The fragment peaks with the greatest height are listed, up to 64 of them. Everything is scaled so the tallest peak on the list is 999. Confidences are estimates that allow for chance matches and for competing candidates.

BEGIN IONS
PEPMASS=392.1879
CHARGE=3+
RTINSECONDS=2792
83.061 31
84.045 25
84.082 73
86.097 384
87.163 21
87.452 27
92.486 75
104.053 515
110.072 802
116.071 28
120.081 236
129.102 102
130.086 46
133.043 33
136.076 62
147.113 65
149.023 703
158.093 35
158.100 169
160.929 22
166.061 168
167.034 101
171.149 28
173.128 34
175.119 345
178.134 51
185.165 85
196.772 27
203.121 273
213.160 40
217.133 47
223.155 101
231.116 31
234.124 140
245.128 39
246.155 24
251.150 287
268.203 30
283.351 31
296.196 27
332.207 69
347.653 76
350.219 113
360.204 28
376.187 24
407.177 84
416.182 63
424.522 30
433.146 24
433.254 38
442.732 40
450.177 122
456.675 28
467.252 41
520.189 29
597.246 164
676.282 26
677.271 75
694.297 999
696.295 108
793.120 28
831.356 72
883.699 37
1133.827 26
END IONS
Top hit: MVLHPFC[+57.0215]DR, 0.99
PTMs: carbamidomethylation on C7; Cleavages seen: 6 of 8; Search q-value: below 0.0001
Identified fragments: 86.10 [L/I immonium], 104.05 [M immonium], 110.07 [H immonium], 120.08 [F immonium], 133.04 [C(cam) immonium], 158.09 [y1-17], 175.12 [y1], 185.17 [internal-VL-28], 203.12 [a2], 213.16 [internal-VL], 217.13 [internal-PF-28], 223.16 [internal-LH-28], 231.12 [b2], 245.13 [internal-PF], 251.15 [internal-LH], 347.65 [y5^2], 350.22 [internal-VLH], 407.18 [y6-18^2], 416.18 [y6^2], 433.15 [y3-17], 450.18 [y3], 520.19 [internal-PFC[+57.0215]D], 597.25 [y4], 676.28 [y5-18], 677.27 [y5-17], 694.30 [y5], 831.36 [y6]

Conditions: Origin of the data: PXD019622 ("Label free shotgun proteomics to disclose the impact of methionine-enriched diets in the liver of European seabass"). Sampled organism(s): Dicentrarchus labrax. Recorded for this sample: material: liver; time: 85 days of feeding. The enzyme used for digestion was trypsin. Spectra were acquired on Q Exactive.